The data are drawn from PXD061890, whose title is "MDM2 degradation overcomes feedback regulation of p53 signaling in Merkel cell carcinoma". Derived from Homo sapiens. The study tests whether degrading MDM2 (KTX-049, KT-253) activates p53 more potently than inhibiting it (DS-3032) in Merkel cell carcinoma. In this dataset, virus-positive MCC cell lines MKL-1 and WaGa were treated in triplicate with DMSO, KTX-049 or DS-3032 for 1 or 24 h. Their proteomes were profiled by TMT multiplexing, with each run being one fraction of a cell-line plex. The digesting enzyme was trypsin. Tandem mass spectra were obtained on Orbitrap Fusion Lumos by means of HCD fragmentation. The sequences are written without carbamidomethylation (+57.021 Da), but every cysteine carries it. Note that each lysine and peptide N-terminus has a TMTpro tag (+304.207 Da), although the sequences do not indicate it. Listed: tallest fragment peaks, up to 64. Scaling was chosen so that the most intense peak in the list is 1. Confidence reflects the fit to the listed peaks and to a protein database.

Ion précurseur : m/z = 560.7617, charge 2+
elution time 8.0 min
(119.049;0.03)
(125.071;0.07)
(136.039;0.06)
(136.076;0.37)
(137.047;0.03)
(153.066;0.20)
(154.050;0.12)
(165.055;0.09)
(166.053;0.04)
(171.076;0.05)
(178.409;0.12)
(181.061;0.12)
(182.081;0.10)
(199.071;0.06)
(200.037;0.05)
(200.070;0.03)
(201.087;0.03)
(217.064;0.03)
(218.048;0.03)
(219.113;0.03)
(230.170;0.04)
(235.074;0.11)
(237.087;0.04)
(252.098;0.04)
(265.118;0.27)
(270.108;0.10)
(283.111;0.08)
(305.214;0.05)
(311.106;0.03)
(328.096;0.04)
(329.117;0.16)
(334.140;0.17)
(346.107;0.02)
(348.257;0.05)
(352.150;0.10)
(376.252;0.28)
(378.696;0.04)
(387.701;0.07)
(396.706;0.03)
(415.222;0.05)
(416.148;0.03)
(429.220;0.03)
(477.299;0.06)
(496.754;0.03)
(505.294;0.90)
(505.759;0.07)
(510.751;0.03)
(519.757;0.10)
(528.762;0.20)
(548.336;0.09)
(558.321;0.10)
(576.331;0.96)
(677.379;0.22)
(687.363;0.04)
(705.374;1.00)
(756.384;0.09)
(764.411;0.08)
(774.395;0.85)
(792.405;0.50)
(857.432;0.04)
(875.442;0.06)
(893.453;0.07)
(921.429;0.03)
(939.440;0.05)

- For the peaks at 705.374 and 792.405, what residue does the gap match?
  The two peaks differ by 87.031; this matches serine (S), residue mass 87.032.

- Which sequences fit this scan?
  AEAESM(+15.99)Y
Conf.: firm

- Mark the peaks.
  y1 (182.081), y2 (329.117), y3 (416.148), b1 (376.252), b2 (505.294), b3 (576.331), b4 (705.374), b5 (792.405), b6 (939.440), y2-64 (265.118), y2-18 (311.106), y3-64 (352.150), b3-18 (558.321), b4-18 (687.363), b5-18 (774.395), b6-64 (875.442), b6-18 (921.429), a1 (348.257), a2 (477.299), a3 (548.336), a4 (677.379), a5 (764.411), p-64^2 (528.762), int. EA (201.087), int. SM(+15.99)-18 (217.064), int. SM(+15.99) (235.074), imm. Y (136.076), intact tag (305.214)

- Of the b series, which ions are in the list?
  b1, b2, b3, b4, b5 and b6.

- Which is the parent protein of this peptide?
  Keratin, type II cytoskeletal 8 (KRT8, P05787), residues 276 to 282.

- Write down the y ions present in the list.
  y1, y2 and y3.